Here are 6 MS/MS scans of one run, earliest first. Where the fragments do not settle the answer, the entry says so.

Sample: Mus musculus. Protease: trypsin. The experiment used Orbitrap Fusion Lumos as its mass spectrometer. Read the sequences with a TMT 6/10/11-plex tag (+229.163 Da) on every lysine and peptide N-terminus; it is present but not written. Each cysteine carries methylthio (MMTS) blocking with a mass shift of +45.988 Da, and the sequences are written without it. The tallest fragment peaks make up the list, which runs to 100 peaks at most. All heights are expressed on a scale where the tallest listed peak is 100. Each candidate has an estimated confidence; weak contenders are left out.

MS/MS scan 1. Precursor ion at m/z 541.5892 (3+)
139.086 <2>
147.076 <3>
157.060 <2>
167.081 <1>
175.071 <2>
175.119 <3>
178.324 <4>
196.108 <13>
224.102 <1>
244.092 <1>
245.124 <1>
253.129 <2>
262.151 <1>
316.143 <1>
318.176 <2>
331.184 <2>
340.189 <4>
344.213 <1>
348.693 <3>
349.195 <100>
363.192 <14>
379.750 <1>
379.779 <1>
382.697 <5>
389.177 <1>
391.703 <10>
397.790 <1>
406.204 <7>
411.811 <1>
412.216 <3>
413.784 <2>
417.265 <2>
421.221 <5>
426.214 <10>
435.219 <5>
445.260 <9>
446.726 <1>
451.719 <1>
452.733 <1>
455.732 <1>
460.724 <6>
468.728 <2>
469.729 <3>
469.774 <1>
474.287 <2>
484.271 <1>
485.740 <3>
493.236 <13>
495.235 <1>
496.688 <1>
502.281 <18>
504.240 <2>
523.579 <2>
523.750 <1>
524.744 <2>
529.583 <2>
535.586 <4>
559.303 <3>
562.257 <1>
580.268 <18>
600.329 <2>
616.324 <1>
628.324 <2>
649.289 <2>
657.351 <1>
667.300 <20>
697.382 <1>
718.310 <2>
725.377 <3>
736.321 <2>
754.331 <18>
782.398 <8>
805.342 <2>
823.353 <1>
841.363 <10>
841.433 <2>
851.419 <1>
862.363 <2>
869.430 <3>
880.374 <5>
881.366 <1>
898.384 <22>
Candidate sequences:
#1 GGTGGS(-h2o)PGSSSSSGSSR (prob. 85%)
Modifications: dehydration on S6
Share of listed intensity explained: 46%
Cleavages seen: 14 of 16
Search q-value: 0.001
Observed mass: 1621.746 Da
Fragment assignments: 175.119 = y1 +R; 262.151 = y2 +S; 406.204 = y4 +GS; 493.236 = y5 +S; 580.268 = y6 +S; 667.300 = y7 +S; 754.331 = y8 +S; 841.363 = y9 +S; 898.384 = y10 +G; 344.213 = b2 +GG; 445.260 = b3 +T; 502.281 = b4 +G; 559.303 = b5 +G; 628.324 = b6 +S(-h2o); 725.377 = b7 +P; 782.398 = b8 +G; 869.430 = b9 +S; 245.124 = y2-NH3; 389.177 = y4-NH3; 562.257 = y6-H2O; 649.289 = y7-H2O; 736.321 = y8-H2O; 823.353 = y9-H2O; 880.374 = y10-H2O; 881.366 = y10-NH3; 484.271 = b4-H2O; 851.419 = b9-H2O; 417.265 = a3; 474.287 = a4; 600.329 = a6; 697.382 = a7; 841.433 = a9; 535.586 = precursor-H2O^3; 139.086 = int(S(-h2o)P-CO); 147.076 = int(SS-CO); 157.060 = int(SS-H2O); 167.081 = int(S(-h2o)P); 175.071 = int(SS); 224.102 = int(GS(-h2o)P)

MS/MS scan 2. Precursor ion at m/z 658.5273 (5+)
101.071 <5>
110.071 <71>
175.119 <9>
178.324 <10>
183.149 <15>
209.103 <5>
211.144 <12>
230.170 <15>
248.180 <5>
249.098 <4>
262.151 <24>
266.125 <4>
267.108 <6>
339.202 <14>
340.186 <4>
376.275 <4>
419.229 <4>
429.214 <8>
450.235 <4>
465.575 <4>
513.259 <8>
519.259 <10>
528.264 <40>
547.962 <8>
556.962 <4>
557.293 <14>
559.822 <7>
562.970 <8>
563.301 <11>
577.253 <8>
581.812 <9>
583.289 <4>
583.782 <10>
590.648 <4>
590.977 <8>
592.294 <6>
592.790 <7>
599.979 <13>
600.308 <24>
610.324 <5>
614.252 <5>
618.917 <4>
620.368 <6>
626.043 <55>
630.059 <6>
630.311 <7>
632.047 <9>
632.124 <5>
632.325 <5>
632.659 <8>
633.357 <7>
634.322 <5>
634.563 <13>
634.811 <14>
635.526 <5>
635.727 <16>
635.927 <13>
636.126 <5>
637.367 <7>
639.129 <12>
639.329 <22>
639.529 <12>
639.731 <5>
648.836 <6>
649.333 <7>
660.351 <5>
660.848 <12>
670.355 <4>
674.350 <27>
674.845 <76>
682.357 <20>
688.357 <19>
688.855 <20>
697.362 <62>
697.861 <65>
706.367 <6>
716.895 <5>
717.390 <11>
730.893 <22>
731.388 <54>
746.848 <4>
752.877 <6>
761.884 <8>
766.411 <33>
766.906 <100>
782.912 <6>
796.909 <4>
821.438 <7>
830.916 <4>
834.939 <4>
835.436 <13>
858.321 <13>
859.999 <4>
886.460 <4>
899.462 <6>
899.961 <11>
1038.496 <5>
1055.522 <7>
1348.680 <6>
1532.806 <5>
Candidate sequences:
#1 QGHREPVQ(deam)GEIAHQPLQPTGPS(ph)SRESR (prob. 80%)
#2 Q(deam)GHREPVQGEIAHQPLQPTGPS(ph)SRESR (prob. 5%)
Observed mass: 3287.600 Da
Fragment assignments (best match): 175.119 = y1 +R; 262.151 = y2 +S; 634.322 = y5 +SRE; 577.253 = y10^2; 419.229 = b5^2; 581.812 = b8^2 +PVQ(deam); 610.324 = b9^2 +G; 1348.680 = b10 +E; 674.845 = b10^2; 450.235 = b10^3; 731.388 = b11^2 +I; 1532.806 = b12 +A; 766.906 = b12^2; 835.436 = b13^2 +H; 557.293 = b13^3; 899.462 = b14^2 +Q; 599.979 = b14^3; 632.325 = b15^3 +P; 429.214 = y8-H3PO4^2; 1055.522 = y10-H3PO4; 528.264 = y10-H3PO4^2; 592.294 = y11-H3PO4^2; 648.836 = y12-H3PO4^2; 697.362 = y13-H3PO4^2; 183.149 = int(PL-CO); 209.103 = int(AH); 211.144 = int(PL); 266.125 = int(HQ); 339.202 = int(QPL); 101.071 = imm Q; 110.071 = imm H; 230.170 = tag ion; 592.790 = y11-H3PO4^2 iso1; 600.308 = b14^3 iso1; 632.659 = b15^3 iso1; 649.333 = y12-H3PO4^2 iso1; 697.861 = y13-H3PO4^2 iso1; 899.961 = b14^2 iso1

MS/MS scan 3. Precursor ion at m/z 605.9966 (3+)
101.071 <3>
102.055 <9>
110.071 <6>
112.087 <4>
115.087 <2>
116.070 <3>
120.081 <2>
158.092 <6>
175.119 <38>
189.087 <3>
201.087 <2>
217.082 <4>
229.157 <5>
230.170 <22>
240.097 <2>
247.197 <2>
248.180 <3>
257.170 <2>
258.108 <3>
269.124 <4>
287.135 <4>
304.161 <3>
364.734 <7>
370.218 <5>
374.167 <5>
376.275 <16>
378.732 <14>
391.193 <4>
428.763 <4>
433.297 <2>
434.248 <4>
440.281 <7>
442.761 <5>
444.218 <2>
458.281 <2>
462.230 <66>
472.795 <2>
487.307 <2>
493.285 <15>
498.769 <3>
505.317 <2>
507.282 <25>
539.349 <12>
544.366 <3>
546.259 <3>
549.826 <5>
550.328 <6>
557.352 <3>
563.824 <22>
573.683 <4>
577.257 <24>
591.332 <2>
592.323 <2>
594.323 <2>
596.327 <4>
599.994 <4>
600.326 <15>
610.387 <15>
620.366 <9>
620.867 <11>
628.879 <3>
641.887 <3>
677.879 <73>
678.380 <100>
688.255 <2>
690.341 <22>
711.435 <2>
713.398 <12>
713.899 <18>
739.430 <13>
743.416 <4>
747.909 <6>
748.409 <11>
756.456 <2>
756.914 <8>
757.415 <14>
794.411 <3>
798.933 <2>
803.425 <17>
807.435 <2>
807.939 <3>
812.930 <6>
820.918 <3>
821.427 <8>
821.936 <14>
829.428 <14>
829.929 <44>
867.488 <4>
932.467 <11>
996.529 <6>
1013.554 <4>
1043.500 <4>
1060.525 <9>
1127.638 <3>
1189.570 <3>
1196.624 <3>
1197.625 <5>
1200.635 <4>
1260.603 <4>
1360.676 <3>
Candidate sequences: unidentified
Observed mass: 1814.968 Da

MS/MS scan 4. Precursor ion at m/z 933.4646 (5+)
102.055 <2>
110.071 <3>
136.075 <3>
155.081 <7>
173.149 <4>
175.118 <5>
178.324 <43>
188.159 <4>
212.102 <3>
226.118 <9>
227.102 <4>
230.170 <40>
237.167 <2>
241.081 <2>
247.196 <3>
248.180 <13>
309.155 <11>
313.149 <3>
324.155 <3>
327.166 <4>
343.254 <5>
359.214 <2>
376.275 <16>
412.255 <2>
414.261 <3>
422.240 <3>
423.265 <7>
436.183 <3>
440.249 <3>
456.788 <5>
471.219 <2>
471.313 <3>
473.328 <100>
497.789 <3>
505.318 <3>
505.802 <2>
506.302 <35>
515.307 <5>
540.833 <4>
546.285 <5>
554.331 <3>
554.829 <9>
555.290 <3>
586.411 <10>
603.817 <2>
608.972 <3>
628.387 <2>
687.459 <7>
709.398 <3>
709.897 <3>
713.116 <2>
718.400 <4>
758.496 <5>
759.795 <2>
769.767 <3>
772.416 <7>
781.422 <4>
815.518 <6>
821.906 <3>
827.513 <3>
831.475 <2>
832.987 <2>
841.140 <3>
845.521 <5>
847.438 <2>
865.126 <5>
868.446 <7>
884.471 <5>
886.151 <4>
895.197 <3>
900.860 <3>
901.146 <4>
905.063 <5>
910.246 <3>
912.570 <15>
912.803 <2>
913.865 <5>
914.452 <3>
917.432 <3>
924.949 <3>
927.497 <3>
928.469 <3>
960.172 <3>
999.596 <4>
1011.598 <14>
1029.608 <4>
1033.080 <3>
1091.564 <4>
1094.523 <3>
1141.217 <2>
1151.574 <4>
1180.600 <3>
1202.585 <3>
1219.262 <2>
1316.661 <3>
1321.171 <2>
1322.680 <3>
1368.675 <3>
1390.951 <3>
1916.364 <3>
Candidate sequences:
#1 GNKSPS(ph)PPPDGSPAAT(ph)PEIRVNHEPEPASGASPGATIPK with an M+1 precursor (prob. 35%)
#2 GNKSPS(ph)PPPDGSPAATPEIRVNHEPEPAS(ph)GASPGATIPK with an M+1 precursor (prob. 20%)
#3 GNKSPS(ph)PPPDGSPAATPEIRVNHEPEPASGAS(ph)PGATIPK with an M+1 precursor (prob. 15%)
#4 GNKS(ph)PSPPPDGSPAAT(ph)PEIRVNHEPEPASGASPGATIPK with an M+1 precursor (prob. 5%)
The site of the modification is ambiguous.
Observed mass: 4662.287 Da (M+1 peak)
Fragment assignments (best match): 376.275 = y1 +K; 473.328 = y2 +P; 237.167 = y2^2; 586.411 = y3 +I; 687.459 = y4 +T; 815.518 = y6 +GA; 912.570 = y7 +P; 456.788 = y7^2; 999.596 = y8 +S; 758.496 = b3 +GNK; 845.521 = b4 +S; 423.265 = b4^2; 555.290 = b6^2 +PS(ph); 603.817 = b7^2 +P; 914.452 = b14^2; 827.513 = b4-H2O; 414.261 = b4-H2O^2; 1011.598 = b6-H3PO4; 1091.564 = b6-H2O; 506.302 = b6-H3PO4^2; 546.285 = b6-H2O^2; 554.829 = b7-H3PO4^2; 709.398 = b10-H3PO4^2; 781.422 = b12-H3PO4^2; 155.081 = int(PG); 226.118 = int(PGA); 227.102 = int(PE); 313.149 = int(GSPA); 324.155 = int(PEP); 327.166 = int(SPAA); 440.249 = int(PGATI); 471.219 = int(PASGAS); 102.055 = imm E; 110.071 = imm H; 230.170 = tag ion; 709.897 = b10-H3PO4^2 iso1

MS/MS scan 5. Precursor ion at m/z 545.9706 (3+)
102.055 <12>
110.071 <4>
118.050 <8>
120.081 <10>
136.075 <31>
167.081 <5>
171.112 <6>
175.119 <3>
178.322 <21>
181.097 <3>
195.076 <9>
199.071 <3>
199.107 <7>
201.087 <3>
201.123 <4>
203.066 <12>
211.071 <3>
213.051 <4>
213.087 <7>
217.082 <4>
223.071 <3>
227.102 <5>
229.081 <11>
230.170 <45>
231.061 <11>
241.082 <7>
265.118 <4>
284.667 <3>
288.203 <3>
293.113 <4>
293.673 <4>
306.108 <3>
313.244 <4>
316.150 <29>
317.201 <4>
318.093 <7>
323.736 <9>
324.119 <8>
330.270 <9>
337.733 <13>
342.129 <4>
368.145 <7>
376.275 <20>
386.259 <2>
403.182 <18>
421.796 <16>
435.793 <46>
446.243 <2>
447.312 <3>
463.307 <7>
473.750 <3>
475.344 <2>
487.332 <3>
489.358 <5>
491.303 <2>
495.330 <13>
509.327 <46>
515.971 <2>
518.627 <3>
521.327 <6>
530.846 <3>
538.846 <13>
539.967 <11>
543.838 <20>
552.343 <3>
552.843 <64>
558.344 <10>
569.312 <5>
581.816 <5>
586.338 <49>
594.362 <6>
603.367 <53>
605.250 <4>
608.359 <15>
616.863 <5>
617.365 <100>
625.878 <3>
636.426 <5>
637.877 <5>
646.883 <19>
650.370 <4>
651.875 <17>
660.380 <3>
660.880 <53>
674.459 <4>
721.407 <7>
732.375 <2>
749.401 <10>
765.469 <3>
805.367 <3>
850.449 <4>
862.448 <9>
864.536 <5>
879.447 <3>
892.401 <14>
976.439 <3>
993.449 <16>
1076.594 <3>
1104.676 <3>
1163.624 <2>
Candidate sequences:
#1 SKPVFSESLS(-h2o)D (prob. 60%)
#2 SKPVFSESLSD(-h2o) (prob. 20%)
#3 SKPVFSES(-h2o)LSD (prob. 5%)
The site of the modification is ambiguous.
Observed mass: 1634.890 Da
Fragment assignments (best match): 203.066 = y2 +S(-h2o)D; 316.150 = y3 +L; 403.182 = y4 +S; 317.201 = b1 +S; 674.459 = b2 +K; 337.733 = b2^2; 386.259 = b3^2 +P; 435.793 = b4^2 +V; 509.327 = b5^2 +F; 1104.676 = b6 +S; 552.843 = b6^2; 617.365 = b7^2 +E; 660.880 = b8^2 +S; 543.838 = b6-H2O^2; 608.359 = b7-H2O^2; 651.875 = b8-H2O^2; 539.967 = precursor-H2O^3; 199.071 = int(SE-H2O); 201.123 = int(SL); 217.082 = int(SE); 102.055 = imm E; 120.081 = imm F; 230.170 = tag ion

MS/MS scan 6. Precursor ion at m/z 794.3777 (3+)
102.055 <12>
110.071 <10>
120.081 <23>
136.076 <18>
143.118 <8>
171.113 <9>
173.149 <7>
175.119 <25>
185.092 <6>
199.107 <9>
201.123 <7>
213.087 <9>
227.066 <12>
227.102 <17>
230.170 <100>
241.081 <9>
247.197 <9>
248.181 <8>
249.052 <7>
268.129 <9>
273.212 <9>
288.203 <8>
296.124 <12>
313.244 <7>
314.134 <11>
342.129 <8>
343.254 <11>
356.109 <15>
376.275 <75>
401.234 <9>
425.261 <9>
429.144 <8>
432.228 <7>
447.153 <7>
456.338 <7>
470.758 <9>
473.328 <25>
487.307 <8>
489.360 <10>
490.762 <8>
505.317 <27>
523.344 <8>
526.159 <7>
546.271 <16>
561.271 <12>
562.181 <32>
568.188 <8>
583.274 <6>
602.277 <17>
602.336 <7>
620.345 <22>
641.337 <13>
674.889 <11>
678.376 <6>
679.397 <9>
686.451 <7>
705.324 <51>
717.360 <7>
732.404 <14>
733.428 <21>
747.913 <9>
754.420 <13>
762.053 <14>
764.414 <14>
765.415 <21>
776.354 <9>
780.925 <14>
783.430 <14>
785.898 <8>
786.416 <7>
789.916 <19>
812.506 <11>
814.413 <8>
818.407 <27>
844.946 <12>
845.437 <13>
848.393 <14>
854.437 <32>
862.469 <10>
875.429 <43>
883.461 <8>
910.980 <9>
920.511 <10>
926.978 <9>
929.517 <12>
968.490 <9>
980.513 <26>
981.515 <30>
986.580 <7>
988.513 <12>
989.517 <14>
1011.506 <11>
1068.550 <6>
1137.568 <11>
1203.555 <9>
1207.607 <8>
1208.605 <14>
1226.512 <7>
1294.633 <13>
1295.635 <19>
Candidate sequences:
#1 SEDSGIGLSASS(ph)PELSEHLR with an M+1 precursor (prob. 80%)
#2 SEDSGIGLSAS(ph)SPELSEHLR with an M+1 precursor (prob. 15%)
The site of the modification is ambiguous.
Observed mass: 2380.111 Da (M+1 peak)
Fragment assignments (best match): 175.119 = y1 +R; 288.203 = y2 +L; 425.261 = y3 +H; 641.337 = y5 +SE; 754.420 = y6 +L; 883.461 = y7 +E; 980.513 = y8 +P; 490.762 = y8^2; 561.271 = b3 +SED; 705.324 = b5 +SG; 818.407 = b6 +I; 875.429 = b7 +G; 988.513 = b8 +L; 1207.607 = y11-H3PO4; 1294.633 = y12-H3PO4; 102.055 = imm E; 110.071 = imm H; 230.170 = tag ion; 981.515 = y8 iso1; 989.517 = b8 iso1; 1208.605 = y11-H3PO4 iso1; 1295.635 = y12-H3PO4 iso1